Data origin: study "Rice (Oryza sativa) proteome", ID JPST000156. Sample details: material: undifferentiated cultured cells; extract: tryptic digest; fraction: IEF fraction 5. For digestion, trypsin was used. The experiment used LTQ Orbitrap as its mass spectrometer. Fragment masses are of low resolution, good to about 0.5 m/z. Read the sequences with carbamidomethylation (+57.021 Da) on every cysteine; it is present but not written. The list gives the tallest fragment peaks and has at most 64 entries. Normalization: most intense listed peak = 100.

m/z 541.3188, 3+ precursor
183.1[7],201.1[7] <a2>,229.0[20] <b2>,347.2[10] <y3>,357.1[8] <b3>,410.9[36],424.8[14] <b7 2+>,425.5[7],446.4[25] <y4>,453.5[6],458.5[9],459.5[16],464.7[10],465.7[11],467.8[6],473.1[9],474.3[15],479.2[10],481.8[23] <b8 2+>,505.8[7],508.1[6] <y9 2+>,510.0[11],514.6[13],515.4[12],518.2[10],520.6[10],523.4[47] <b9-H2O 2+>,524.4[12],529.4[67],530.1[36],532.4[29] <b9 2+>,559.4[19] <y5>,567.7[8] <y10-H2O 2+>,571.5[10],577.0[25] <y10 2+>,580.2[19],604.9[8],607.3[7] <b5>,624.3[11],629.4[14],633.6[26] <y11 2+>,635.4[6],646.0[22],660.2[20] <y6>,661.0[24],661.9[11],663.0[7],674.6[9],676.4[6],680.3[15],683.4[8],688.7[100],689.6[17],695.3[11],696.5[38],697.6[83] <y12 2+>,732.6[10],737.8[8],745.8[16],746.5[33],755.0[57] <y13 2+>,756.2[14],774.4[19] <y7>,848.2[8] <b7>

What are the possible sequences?
- LDQLHQLNTLVLSK: 99%

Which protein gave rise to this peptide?
Leucine-rich repeat family protein-like (Os01g0966400, B9EWM7), residues 124 to 137.

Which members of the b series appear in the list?
b2, b3, b5, b7, b8 and b9.

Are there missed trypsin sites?
There are none.